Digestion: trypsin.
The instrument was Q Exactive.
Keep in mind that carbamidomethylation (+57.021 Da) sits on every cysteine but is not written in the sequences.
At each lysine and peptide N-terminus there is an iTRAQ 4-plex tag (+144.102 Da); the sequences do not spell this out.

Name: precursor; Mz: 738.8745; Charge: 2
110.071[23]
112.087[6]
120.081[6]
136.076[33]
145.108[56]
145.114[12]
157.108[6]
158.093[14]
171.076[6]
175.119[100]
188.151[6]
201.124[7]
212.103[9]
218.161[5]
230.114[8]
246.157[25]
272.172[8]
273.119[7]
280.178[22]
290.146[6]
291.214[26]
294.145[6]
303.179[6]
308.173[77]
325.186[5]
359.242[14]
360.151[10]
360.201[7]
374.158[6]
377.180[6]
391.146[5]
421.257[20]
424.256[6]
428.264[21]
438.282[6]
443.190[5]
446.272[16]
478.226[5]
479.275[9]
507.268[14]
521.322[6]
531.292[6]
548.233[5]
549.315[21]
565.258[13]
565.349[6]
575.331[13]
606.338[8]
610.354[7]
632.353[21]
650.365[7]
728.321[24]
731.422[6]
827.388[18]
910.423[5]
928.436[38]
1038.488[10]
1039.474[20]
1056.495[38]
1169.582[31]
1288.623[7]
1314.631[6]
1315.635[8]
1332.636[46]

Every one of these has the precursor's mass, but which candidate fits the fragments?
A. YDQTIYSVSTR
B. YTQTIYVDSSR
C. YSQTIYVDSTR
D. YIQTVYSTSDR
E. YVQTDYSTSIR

The answer is D, YIQTVYSTSDR. Matching b and y ions: 4 for A, 3 for B, 4 for C, 14 for D and 3 for E.

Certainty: very high
Peak annotations: {"imm R-NH3": 112.087, "imm Y": 136.076, "cleaved tag": 145.108, "y1-H2O": 157.108, "y1-NH3": 158.093, "y1": 175.119, "int. TV": 201.124, "int. QT-H2O": 212.103, "int. QT": 230.114, "y2-NH3": 273.119, "a1": 280.178, "y2": 290.146, "b1": 308.173, "y3-NH3": 360.151, "y3": 377.180, "int. STSD": 391.146, "b2": 421.257, "y4": 478.226, "a3": 521.322, "y5-NH3": 548.233, "b3": 549.315, "y5": 565.258, "b4-H2O": 632.353, "b4": 650.365, "y6": 728.321, "b5-H2O": 731.422, "y7": 827.388, "y8-H2O": 910.423, "y8": 928.436, "y9-H2O": 1038.488, "y9-NH3": 1039.474, "y9": 1056.495, "y10": 1169.582}